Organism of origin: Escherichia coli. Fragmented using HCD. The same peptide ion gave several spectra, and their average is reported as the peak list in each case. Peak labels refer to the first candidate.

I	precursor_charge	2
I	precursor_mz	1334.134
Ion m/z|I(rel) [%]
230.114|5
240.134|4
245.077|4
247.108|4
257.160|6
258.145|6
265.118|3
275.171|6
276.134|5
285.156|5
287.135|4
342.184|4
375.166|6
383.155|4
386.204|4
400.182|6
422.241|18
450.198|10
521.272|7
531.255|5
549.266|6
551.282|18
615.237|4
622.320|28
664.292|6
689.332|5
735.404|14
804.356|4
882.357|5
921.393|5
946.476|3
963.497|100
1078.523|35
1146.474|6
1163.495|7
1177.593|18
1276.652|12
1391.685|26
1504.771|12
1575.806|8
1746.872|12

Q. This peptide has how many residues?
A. Length: 24 residues.

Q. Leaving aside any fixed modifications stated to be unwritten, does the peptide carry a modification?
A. Negative.

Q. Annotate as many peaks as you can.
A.
y2: 275.171
y3: 422.241
y4: 551.282
y5: 622.320
y6: 735.404
y8: 963.497
y9: 1078.523
y10: 1177.593
y11: 1276.652
y12: 1391.685
y13: 1504.771
y14: 1575.806
y16: 1746.872
b2: 265.118
b4: 450.198
b5: 549.266
b6: 664.292
b8: 921.393
b11: 1163.495
y2-H2O: 257.160
y2-NH3: 258.145
y8-NH3: 946.476
b2-H2O: 247.108
b3-H2O: 375.166
b5-H2O: 531.255
b11-NH3: 1146.474
a5: 521.272
int. TQ: 230.114
int. DE: 245.077
int. FQ: 276.134
int. QGV: 285.156
int. TQG: 287.135
int. PML: 342.184
int. TQGV: 386.204
int. QGVD: 400.182
int. PMLAEF: 689.332

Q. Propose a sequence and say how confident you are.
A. YTQGVDEQGNAIDVVDPMLAEFQK, high, 99%

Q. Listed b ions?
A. b2, b4, b5, b6, b8 and b11.

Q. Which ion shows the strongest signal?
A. Peak at m/z 963.497, assigned y8: the last 8 residues (PMLAEFQK), charge 1+.

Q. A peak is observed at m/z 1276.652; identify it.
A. Assignment for m/z 1276.652: y11, i.e. the last 11 residues (VVDPMLAEFQK), charge 1+.